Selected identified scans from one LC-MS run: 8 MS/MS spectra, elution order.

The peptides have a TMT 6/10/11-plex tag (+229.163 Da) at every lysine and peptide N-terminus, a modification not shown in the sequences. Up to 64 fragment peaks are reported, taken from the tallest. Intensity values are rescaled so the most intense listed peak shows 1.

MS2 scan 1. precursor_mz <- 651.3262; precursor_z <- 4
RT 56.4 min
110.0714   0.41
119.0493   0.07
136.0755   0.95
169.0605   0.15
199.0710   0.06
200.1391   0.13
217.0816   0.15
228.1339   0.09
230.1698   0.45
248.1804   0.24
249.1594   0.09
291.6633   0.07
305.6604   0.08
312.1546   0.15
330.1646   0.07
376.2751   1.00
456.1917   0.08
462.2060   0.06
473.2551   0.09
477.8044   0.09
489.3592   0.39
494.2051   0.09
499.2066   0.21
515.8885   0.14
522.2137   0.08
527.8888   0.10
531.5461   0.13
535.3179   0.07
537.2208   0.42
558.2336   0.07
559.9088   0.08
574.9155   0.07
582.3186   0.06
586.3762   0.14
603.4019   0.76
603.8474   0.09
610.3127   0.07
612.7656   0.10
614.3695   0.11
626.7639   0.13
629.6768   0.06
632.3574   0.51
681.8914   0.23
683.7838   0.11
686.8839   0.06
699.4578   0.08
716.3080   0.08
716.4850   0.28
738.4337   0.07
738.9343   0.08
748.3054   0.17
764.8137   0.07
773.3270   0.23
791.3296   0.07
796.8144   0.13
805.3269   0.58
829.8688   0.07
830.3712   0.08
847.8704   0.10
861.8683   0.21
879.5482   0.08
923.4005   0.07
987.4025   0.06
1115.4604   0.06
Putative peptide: ENHM[Oxidation]DDQHNENIYINIK isolated at M+1
Confidence in the match: 0.99
Explained intensity: 66%; Species: Plasmodium falciparum
Interpreted peaks:
imm(H) 110.0714
imm(Y) 136.0755
NI-28 internal 200.1391
NI internal 228.1339
cleaved tag 230.1698
b_3^2 305.6604
y_1 376.2751
b_9^3 456.1917
b_2 473.2551
y_2 489.3592
b_6^2 494.2051
b_10^3 499.2066
b_11^3 537.2208
b_7^2 558.2336
b_12^3 574.9155
a_3 582.3186
y_3-17 586.3762
y_3 603.4019
b_3 610.3127
b_8^2 626.7639
b_9^2 683.7838
y_4-17 699.4578
y_4 716.4850
b_10^2 748.3054
b_11-17^2 796.8144
b_11^2 805.3269
b_12^2 861.8683
y_5 879.5482
b_6-64 923.4005
b_6 987.4025
b_7 1115.4604

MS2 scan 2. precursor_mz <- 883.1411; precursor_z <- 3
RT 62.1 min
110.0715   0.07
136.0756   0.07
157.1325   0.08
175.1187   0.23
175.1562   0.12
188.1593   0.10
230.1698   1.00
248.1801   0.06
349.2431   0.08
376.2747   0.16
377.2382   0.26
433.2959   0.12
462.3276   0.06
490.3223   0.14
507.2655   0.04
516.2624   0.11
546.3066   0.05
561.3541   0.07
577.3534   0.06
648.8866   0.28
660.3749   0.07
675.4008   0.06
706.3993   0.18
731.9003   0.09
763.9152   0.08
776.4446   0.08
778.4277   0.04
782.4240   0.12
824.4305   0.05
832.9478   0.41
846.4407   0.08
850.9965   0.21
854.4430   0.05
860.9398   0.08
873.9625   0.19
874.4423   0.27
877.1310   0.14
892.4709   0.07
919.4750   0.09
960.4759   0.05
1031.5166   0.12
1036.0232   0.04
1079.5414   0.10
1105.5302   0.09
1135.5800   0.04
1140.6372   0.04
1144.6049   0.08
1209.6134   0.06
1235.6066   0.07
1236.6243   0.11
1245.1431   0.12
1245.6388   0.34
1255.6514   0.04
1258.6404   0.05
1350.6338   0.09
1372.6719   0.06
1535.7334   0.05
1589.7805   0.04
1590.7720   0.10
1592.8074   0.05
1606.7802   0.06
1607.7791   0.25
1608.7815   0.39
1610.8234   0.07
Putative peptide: FISSNNVEDDKYTNQGK isolated at M+1
Confidence in the match: 0.90
Explained intensity: 40%; Species: Plasmodium falciparum
Interpreted peaks:
imm(Y) 136.0756
cleaved tag 230.1698
a_1 349.2431
y_1 376.2747
b_1 377.2382
y_2 433.2959
a_2 462.3276
b_2 490.3223
y_3 561.3541
b_3 577.3534
y_7^2 648.8866
y_4 675.4008
y_8^2 706.3993
y_9^2 763.9152
y_5 776.4446
b_5 778.4277
b_11^2 854.4430
p-17^3 877.1310
b_6 892.4709
y_16^2 1135.5800
b_9 1235.6066
b_10 1350.6338

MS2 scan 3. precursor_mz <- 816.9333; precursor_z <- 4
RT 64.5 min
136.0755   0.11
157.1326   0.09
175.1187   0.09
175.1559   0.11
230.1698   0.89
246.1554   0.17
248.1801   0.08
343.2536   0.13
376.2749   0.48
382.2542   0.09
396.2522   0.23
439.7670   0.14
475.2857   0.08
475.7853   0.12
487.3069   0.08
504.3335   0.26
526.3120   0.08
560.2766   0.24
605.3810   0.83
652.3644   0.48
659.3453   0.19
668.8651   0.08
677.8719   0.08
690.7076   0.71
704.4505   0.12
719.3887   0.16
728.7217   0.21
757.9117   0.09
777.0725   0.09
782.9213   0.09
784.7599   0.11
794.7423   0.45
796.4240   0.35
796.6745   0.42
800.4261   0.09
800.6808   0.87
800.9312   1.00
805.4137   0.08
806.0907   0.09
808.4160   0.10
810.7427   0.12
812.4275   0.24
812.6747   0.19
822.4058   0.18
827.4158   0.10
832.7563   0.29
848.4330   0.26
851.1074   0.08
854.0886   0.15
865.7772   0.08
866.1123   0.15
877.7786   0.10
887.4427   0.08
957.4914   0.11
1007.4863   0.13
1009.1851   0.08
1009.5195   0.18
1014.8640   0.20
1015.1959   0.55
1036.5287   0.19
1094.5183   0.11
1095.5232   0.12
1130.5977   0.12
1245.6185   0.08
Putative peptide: INEFDKYKNDDNM[Oxidation]DNVTQK isolated at M+1
Confidence in the match: 0.90
Explained intensity: 52%; Species: Plasmodium falciparum
Interpreted peaks:
imm(Y) 136.0755
cleaved tag 230.1698
b_1 343.2536
y_1 376.2749
y_2-17 487.3069
y_2 504.3335
y_3 605.3810
b_10^3 652.3644
b_11^3 690.7076
y_4 704.4505
b_12^3 728.7217
p-64^4 800.6808
p-64^4 isotope 800.9312
y_14^3 806.0907
p-17^4 812.4275
p-17^4 isotope 812.6747
b_5 848.4330
b_15^3 854.0886
y_8-64 1130.5977
y_9-64 1245.6185

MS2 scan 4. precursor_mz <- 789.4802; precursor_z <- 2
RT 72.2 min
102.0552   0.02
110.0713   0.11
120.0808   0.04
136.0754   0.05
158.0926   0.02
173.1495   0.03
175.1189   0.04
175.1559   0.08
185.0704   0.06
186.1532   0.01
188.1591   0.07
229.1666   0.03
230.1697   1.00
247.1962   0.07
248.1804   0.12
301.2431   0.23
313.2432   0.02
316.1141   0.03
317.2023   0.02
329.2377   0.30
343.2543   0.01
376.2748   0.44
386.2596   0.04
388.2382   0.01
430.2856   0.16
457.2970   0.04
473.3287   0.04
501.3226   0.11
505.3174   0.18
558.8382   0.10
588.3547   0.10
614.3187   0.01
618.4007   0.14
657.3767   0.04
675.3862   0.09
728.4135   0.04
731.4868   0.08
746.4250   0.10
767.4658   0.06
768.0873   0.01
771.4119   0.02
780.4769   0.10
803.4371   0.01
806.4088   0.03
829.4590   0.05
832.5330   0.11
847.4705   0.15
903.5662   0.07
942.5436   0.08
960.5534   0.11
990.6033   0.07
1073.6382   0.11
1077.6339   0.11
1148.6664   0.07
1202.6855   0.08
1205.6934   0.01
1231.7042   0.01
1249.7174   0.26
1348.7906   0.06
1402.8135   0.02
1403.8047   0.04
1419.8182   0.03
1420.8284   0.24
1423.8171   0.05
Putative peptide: VTASSATLLQ[Deamidated]K
Confidence in the match: 0.99
Explained intensity: 73%; Species: Plasmodium falciparum
Interpreted peaks:
cleaved tag 230.1697
a_1 301.2431
b_1 329.2377
y_1 376.2748
b_2 430.2856
a_3 473.3287
b_3 501.3226
y_2 505.3174
b_4 588.3547
y_3 618.4007
b_5-18 657.3767
b_5 675.3862
b_6-18 728.4135
y_4 731.4868
b_6 746.4250
p-18^2 780.4769
b_7-18 829.4590
y_5 832.5330
b_7 847.4705
y_6 903.5662
b_8-18 942.5436
b_8 960.5534
y_7 990.6033
b_9 1073.6382
y_8 1077.6339
y_9 1148.6664
b_10 1202.6855
y_10-18 1231.7042
y_10 1249.7174

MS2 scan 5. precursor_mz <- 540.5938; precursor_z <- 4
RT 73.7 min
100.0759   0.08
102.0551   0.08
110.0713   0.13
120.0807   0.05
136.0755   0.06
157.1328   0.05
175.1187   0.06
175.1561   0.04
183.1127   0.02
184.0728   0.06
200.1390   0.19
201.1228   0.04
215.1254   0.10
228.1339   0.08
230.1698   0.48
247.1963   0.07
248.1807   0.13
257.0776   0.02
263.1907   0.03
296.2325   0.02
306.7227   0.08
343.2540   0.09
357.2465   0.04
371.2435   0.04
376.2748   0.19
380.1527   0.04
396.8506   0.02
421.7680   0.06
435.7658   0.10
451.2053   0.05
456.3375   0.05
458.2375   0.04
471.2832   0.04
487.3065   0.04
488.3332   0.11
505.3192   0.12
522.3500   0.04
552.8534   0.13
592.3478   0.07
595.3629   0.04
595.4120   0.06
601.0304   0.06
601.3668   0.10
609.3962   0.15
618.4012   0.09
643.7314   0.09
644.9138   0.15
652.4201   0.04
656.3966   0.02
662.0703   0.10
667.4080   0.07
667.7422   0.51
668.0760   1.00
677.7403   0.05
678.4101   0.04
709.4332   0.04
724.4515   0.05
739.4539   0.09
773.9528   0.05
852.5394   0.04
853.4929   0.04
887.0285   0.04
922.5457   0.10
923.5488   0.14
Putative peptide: IIREEAIEKIEK isolated at M+1
Confidence in the match: 0.99
Explained intensity: 38%; Species: Plasmodium falciparum
Interpreted peaks:
imm(E) 102.0551
cleaved tag 230.1698
b_3^2 306.7227
b_1 343.2540
b_4^2 371.2435
y_1 376.2748
b_5^2 435.7658
b_2 456.3375
b_6^2 471.2832
y_2-18 487.3065
y_4^2 488.3332
y_2 505.3192
y_5^2 552.8534
b_8^2 592.3478
b_3-17 595.4120
y_6^2 609.3962
y_3 618.4012
y_7^2 644.9138
y_8^2 709.4332
b_4-17 724.4515
y_9^2 773.9528
b_5-17 853.4929
b_6-18 923.5488

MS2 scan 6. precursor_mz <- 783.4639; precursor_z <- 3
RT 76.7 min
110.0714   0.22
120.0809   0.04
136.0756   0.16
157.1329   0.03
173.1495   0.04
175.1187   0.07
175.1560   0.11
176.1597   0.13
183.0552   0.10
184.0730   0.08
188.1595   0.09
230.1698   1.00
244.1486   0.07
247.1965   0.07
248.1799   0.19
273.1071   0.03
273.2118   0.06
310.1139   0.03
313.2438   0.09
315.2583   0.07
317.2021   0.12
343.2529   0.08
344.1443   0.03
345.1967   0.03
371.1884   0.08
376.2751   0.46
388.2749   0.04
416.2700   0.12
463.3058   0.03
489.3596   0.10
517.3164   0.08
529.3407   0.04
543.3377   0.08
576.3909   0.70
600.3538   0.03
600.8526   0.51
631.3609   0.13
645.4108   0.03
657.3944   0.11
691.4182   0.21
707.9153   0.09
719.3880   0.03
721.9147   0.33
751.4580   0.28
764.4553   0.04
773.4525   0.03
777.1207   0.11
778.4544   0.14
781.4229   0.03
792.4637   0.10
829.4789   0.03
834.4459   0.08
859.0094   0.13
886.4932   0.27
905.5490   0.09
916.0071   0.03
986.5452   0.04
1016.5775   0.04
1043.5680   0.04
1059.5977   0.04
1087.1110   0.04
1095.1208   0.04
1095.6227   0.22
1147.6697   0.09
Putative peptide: SVTNPKDLELTN[Deamidated]SIK isolated at M+1
Confidence in the match: 0.90
Explained intensity: 62%; Species: Plasmodium falciparum
Interpreted peaks:
cleaved tag 230.1698
b_1 317.2021
y_1 376.2751
a_2 388.2749
b_2 416.2700
y_2 489.3596
b_3 517.3164
b_6^2 543.3377
y_3 576.3909
b_7^2 600.8526
b_4 631.3609
b_8^2 657.3944
y_4 691.4182
b_9^2 721.9147
p-18^3 777.1207
b_10^2 778.4544
y_5 792.4637
y_11^2 859.0094
b_12^2 886.4932
y_6 905.5490
b_14^2 986.5452
y_7-18 1016.5775
y_8 1147.6697

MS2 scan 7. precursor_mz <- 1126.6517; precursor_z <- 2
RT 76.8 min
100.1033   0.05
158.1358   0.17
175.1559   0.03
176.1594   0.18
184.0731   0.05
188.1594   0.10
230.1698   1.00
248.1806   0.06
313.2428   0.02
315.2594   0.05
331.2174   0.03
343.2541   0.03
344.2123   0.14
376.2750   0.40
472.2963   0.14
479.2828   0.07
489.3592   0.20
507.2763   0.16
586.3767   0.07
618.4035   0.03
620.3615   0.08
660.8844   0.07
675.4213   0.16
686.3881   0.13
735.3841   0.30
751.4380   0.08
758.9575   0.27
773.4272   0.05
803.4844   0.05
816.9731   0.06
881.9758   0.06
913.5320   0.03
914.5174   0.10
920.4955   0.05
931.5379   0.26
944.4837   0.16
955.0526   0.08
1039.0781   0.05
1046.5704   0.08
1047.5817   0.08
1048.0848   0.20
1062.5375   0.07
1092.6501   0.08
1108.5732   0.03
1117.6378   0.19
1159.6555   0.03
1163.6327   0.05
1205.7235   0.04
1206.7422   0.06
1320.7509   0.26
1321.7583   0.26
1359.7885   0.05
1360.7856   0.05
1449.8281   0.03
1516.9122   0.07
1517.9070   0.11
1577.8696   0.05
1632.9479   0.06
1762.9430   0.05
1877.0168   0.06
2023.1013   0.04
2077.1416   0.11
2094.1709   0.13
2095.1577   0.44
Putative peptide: NYIDKLDQQGELK isolated at M+1
Confidence in the match: 0.99
Explained intensity: 61%; Species: Plasmodium falciparum
Interpreted peaks:
cleaved tag 230.1698
b_1 344.2123
y_1 376.2750
a_2 479.2828
y_2 489.3592
b_2 507.2763
IDK internal 586.3767
y_3 618.4035
b_3 620.3615
b_7^2 660.8844
y_4 675.4213
b_4 735.3841
y_9^2 758.9575
y_5 803.4844
b_11^2 881.9758
y_6-18 913.5320
y_6-17 914.5174
y_6 931.5379
y_7 1046.5704
y_7 isotope 1047.5817
b_5 1092.6501
p-17^2 1117.6378
y_8 1159.6555
b_6 1205.7235
b_7 1320.7509
b_7 isotope 1321.7583
y_9 1516.9122
y_9 isotope 1517.9070
b_11 1762.9430

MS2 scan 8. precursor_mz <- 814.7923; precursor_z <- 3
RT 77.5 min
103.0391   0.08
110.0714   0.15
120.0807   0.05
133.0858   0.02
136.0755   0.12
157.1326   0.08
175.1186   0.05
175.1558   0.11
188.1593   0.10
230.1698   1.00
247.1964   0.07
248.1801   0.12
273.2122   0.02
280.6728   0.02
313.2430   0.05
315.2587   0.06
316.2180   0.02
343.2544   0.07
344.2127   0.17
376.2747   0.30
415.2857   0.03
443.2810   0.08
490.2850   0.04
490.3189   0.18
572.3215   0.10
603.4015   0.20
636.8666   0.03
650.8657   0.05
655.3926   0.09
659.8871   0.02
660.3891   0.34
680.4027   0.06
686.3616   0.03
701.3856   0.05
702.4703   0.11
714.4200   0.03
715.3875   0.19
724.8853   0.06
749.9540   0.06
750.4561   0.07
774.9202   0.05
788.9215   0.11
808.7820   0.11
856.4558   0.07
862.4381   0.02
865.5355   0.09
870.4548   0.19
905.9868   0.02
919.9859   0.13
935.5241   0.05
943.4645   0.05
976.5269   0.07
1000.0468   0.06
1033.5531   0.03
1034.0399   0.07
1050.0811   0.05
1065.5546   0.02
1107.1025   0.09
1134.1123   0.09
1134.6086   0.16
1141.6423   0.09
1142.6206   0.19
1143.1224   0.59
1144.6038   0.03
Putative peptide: NVENQEKEFYVLNK isolated at M+1
Confidence in the match: 0.99
Explained intensity: 54%; Species: Plasmodium falciparum
Interpreted peaks:
imm(F) 120.0807
imm(Y) 136.0755
cleaved tag 230.1698
a_1 316.2180
b_1 344.2127
y_1 376.2747
a_2 415.2857
b_2 443.2810
y_2 490.3189
b_3 572.3215
y_3 603.4015
b_7^2 650.8657
b_4 686.3616
y_4 702.4703
b_8^2 715.3875
y_8^2 749.9540
y_8^2 isotope 750.4561
b_9^2 788.9215
p-17^3 808.7820
y_5 865.5355
b_10^2 870.4548
b_11^2 919.9859
y_11^2 935.5241
b_6 943.4645
b_12^2 976.5269
y_12^2 1000.0468
b_13^2 1033.5531
y_7 1141.6423

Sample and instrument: Organism(s): Plasmodium falciparum. The study characterises the rhoptry protein ARO and its interacting protein AIP in Plasmodium falciparum and their role in red blood cell invasion. Proximity biotinylation (DiQ-BioID) was used: parasites expressing PfAIP-2xFKBP-GFP and a mCherry-FRB-BirA* ligase were split into rapalog-treated and untreated cultures, biotinylated proteins were enriched and compared by TMT labelling. Experimental condition: material: schizont-infected erythrocytes; genotype: PfAIP-2xFKBP-GFP with mCherry-FRB-BirA* ligase; extract: streptavidin enrichment of biotinylated proteins; method: TMT labelling, nanoLC-MS/MS Q Exactive Plus, positive DDA; mixed samples: rapalog-treated and untreated. For digestion, trypsin was used.